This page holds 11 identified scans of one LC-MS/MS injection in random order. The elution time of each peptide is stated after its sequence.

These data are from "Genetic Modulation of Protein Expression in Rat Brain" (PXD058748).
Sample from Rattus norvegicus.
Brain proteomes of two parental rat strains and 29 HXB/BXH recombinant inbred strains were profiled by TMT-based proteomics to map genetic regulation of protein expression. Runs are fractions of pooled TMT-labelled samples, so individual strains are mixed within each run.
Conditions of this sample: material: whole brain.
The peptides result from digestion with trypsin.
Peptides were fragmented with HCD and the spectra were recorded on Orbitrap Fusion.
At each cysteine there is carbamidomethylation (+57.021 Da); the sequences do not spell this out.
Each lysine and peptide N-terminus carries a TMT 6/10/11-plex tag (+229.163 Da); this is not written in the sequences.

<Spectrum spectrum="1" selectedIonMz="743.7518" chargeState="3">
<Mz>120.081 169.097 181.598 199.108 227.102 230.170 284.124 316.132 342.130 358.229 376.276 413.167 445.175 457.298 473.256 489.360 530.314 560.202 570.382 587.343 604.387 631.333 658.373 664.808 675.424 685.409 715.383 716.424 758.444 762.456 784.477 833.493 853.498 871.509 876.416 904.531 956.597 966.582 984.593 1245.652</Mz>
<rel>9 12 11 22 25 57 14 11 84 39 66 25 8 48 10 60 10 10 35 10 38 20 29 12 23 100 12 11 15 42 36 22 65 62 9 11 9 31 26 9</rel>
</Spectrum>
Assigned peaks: 376.276 -> y1, 489.360 -> y2, 604.387 -> y3, 675.424 -> y4, 762.456 -> y5, 833.493 -> y6, 904.531 -> y7, 1245.652 -> y10, 358.229 -> b1, 457.298 -> b2, 570.382 -> b3, 685.409 -> b4, 784.477 -> b5, 871.509 -> b6, 984.593 -> b7, 853.498 -> b6-18, 966.582 -> b7-18, 956.597 -> a7, 199.108 -> int(PE-28), 227.102 -> int(PE), 342.130 -> int(PED), 413.167 -> int(PEDA), 230.170 -> whole tag
Proposed sequence: QVIDVSLPEDAASADLK
Match confidence: 0.99
RT: 47.5 min

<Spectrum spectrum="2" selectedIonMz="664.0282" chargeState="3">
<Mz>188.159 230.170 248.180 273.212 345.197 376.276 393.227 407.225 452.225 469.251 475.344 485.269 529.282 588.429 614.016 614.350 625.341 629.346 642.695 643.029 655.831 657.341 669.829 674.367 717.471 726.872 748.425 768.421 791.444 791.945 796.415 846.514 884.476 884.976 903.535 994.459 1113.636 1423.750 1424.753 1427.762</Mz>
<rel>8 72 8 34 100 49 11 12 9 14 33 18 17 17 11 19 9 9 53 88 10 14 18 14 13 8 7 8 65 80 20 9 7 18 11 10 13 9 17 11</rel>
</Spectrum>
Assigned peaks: 376.276 -> y1, 475.344 -> y2, 588.429 -> y3, 717.471 -> y4, 846.514 -> y5, 345.197 -> b1, 529.282 -> b3, 657.341 -> b4, 407.225 -> b5^2, 1113.636 -> y8-64, 796.415 -> b5-17, 629.346 -> a4, 642.695 -> parent-64^3, 469.251 -> int(PSQR), 230.170 -> whole tag, 643.029 -> parent-64^3 isotope
Proposed sequence: DPSQRPSM[Oxidation]EEIVK
Match confidence: 0.99
RT: 20.3 min

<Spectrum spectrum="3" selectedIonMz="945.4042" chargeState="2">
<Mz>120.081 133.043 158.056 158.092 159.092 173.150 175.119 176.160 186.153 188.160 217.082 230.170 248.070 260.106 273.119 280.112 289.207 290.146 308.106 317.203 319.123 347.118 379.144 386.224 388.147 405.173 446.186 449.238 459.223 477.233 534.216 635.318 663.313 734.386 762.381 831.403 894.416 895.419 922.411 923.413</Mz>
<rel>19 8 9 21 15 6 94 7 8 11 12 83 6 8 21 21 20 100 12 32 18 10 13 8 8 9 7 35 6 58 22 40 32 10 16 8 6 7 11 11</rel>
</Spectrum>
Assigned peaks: 175.119 -> y1, 290.146 -> y2, 405.173 -> y3, 534.216 -> y4, 317.203 -> b1, 477.233 -> b2, 663.313 -> b3, 762.381 -> b4, 922.411 -> b5, 158.092 -> y1-17, 273.119 -> y2-17, 388.147 -> y3-17, 459.223 -> b2-18, 289.207 -> a1, 449.238 -> a2, 635.318 -> a3, 734.386 -> a4, 894.416 -> a5, 217.082 -> int(TD), 260.106 -> int(VC), 280.112 -> int(CF-28), 308.106 -> int(CF), 319.123 -> int(CW-28), 347.118 -> int(CW), 379.144 -> int(CFA), 446.186 -> int(CWV), 120.081 -> imm(F), 133.043 -> imm(C(cam)), 159.092 -> imm(W), 230.170 -> whole tag, 923.413 -> b5 isotope
Proposed sequence: SCWVCFATDEDDR
Match confidence: 0.99
RT: 41.0 min

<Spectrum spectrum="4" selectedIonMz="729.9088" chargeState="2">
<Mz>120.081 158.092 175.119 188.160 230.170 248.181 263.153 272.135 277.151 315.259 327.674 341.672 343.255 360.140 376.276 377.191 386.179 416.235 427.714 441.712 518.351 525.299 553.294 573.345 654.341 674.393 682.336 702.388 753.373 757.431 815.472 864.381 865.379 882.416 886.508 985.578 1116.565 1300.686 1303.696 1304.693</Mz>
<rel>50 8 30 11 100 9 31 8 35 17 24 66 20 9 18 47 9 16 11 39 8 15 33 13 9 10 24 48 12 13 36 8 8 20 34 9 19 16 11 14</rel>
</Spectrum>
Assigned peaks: 175.119 -> y1, 757.431 -> y7, 1116.565 -> y10, 343.255 -> b1, 573.345 -> b3, 702.388 -> b4, 815.472 -> b5, 886.508 -> b6, 985.578 -> b7, 158.092 -> y1-17, 272.135 -> y2-17, 386.179 -> y3-17, 315.259 -> a1, 674.393 -> a4, 360.140 -> int(TEE), 230.170 -> whole tag
Proposed sequence: LTEELAVANNR
Match confidence: 0.99
RT: 32.5 min

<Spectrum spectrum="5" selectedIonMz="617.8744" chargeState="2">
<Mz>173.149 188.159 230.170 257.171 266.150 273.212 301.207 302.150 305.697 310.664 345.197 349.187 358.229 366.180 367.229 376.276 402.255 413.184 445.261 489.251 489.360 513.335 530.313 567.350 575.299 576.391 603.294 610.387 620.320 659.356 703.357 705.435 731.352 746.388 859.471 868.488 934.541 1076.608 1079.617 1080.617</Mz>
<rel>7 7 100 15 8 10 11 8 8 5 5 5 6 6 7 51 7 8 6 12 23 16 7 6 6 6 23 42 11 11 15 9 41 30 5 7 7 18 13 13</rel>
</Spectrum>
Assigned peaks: 376.276 -> y1, 489.360 -> y2, 705.435 -> y4, 934.541 -> y6, 301.207 -> b1, 402.255 -> b2, 530.313 -> b3, 746.388 -> b5, 859.471 -> b6, 273.212 -> a1, 230.170 -> whole tag
Proposed sequence: ATQTDIK
Match confidence: 0.98
RT: 16.9 min

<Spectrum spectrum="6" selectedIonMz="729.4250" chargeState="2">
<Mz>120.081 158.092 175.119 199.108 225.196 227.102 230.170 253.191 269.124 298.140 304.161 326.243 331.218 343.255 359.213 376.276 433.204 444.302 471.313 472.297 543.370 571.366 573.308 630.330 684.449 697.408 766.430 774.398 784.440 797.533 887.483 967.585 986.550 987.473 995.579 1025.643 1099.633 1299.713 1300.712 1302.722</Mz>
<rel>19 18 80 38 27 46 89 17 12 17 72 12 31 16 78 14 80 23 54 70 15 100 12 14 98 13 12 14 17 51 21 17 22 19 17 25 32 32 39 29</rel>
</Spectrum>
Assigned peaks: 175.119 -> y1, 304.161 -> y2, 433.204 -> y3, 774.398 -> y6, 887.483 -> y7, 986.550 -> y8, 1099.633 -> y9, 359.213 -> b1, 472.297 -> b2, 571.366 -> b3, 684.449 -> b4, 797.533 -> b5, 1025.643 -> b7, 158.092 -> y1-17, 331.218 -> a1, 444.302 -> a2, 543.370 -> a3, 326.243 -> int(LVL), 230.170 -> whole tag
Proposed sequence: ELVLLLDEER
Match confidence: 0.99
RT: 51.5 min

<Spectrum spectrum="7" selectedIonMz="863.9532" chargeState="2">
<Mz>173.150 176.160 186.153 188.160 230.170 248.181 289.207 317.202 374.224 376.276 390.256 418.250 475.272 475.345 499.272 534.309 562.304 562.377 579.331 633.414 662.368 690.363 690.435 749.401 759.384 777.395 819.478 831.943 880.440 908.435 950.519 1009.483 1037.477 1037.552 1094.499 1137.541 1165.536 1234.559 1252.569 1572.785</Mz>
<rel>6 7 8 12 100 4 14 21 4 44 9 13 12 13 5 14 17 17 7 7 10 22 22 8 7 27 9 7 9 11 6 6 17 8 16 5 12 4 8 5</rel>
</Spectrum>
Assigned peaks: 376.276 -> y1, 475.345 -> y2, 562.377 -> y3, 633.414 -> y4, 690.435 -> y5, 819.478 -> y6, 950.519 -> y7, 1037.552 -> y8, 317.202 -> b1, 418.250 -> b2, 475.272 -> b3, 562.304 -> b4, 690.363 -> b5, 777.395 -> b6, 908.435 -> b7, 1037.477 -> b8, 1094.499 -> b9, 1165.536 -> b10, 1252.569 -> b11, 759.384 -> b6-18, 1234.559 -> b11-18, 289.207 -> a1, 390.256 -> a2, 534.309 -> a4, 662.368 -> a5, 749.401 -> a6, 880.440 -> a7, 1009.483 -> a8, 1137.541 -> a10, 230.170 -> whole tag
Proposed sequence: STGSQSMEGASVK
Match confidence: 0.99
RT: 18.9 min

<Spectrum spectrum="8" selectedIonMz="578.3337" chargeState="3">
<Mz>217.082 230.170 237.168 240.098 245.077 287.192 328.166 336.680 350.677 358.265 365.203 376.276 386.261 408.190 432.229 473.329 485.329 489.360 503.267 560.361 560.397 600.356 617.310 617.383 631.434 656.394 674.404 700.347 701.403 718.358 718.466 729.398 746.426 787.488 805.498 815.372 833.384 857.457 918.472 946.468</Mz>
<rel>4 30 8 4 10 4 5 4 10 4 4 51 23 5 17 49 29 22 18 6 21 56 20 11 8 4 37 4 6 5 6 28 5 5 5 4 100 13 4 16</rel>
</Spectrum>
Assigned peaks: 376.276 -> y1, 489.360 -> y2, 560.397 -> y3, 631.434 -> y4, 718.466 -> y5, 805.498 -> y6, 287.192 -> b1, 386.261 -> b2, 485.329 -> b3, 600.356 -> b4, 729.398 -> b5, 857.457 -> b6, 787.488 -> y6-18, 358.265 -> a2, 701.403 -> a5, 217.082 -> int(DE-28), 245.077 -> int(DE), 230.170 -> whole tag
Proposed sequence: GVVDEQASSAALK
Match confidence: 0.99
RT: 27.7 min

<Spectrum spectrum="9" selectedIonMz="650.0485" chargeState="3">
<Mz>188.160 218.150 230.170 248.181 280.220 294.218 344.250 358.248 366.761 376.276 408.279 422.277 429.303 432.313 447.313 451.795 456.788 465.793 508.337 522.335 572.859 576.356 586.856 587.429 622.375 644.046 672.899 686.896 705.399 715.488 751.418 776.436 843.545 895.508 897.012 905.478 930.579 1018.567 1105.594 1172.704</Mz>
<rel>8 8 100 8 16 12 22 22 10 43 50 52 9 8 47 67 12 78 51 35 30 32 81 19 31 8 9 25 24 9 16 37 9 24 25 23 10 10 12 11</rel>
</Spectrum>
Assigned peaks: 376.276 -> y1, 447.313 -> y2, 576.356 -> y3, 705.399 -> y4, 776.436 -> y5, 905.478 -> y6, 1018.567 -> y7, 1105.594 -> y8, 587.429 -> b1, 294.218 -> b1^2, 715.488 -> b2, 358.248 -> b2^2, 843.545 -> b3, 422.277 -> b3^2, 930.579 -> b4, 465.793 -> b4^2, 522.335 -> b5^2, 1172.704 -> b6, 586.856 -> b6^2, 622.375 -> b7^2, 686.896 -> b8^2, 751.418 -> b9^2, 429.303 -> y2-18, 456.788 -> b4-18^2, 644.046 -> parent-18^3, 230.170 -> whole tag
Proposed sequence: KQQSLEAEEAK
Match confidence: 0.99
RT: 19.1 min

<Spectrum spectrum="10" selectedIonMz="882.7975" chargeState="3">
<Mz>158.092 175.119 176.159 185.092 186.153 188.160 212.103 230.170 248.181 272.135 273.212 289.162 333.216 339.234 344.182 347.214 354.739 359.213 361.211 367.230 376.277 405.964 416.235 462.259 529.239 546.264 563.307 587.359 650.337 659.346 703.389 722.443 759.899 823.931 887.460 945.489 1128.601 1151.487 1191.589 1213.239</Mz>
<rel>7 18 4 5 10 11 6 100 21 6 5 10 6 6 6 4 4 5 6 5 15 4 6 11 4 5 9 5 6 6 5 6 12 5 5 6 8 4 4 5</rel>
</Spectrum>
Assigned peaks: 175.119 -> y1, 289.162 -> y2, 546.264 -> y4, 659.346 -> y5, 887.460 -> y7, 1128.601 -> y9, 361.211 -> b1, 462.259 -> b2, 563.307 -> b3, 650.337 -> b4, 759.899 -> b10^2, 823.931 -> b11^2, 158.092 -> y1-17, 272.135 -> y2-17, 529.239 -> y4-17, 333.216 -> a1, 230.170 -> whole tag
Proposed sequence: MTTSPPKDSDQLEVIQENR
Match confidence: 0.99
RT: 31.6 min

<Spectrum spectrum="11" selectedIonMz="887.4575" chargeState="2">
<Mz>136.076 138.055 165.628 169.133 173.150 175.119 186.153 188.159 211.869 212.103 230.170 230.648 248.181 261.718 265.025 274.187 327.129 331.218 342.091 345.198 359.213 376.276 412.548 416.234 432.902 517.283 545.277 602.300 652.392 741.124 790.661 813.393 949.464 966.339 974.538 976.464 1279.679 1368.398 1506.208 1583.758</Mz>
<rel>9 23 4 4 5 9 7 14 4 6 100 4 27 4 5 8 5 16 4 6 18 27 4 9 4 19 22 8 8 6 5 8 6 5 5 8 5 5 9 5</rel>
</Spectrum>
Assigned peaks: 376.276 -> y1, 359.213 -> b1, 416.234 -> b2, 545.277 -> b3, 602.300 -> b4, 813.393 -> b6, 976.464 -> b7, 331.218 -> a1, 517.283 -> a3, 136.076 -> imm(Y), 230.170 -> whole tag
Proposed sequence: EGEGPNYFSSTK
Match confidence: 0.99
RT: 28.5 min